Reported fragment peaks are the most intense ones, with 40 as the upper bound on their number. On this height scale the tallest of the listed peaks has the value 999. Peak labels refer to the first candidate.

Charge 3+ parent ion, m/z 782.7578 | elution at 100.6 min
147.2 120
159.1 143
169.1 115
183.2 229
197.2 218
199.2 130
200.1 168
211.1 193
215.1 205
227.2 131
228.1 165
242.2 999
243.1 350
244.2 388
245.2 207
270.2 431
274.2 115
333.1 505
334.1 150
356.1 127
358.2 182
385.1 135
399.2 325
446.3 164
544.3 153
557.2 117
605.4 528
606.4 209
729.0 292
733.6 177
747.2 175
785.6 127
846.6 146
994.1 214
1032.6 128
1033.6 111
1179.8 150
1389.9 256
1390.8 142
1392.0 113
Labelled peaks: y1 at 147.2, y2 at 244.2, y5 at 605.4, y6 at 733.6, y7 at 846.6, y8 at 1032.6, y9 at 1179.8, y11 at 1389.9, b2 at 270.2, b3 at 399.2, y2-NH3 at 227.2, a2 at 242.2, Imm-W at 159.1, y5 isotope at 606.4, y11 isotope at 1390.8
Match: [Carbamidomethyl]-VLELC[Carbamidomethyl]GDLPIFWLKPTYPK
Assignment confidence: moderate, 70%
Not ruled out: none found

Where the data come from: Digestion of the proteins employed trypsin. Fragmentation method: HCD. Fragment tolerance: 0.5 m/z.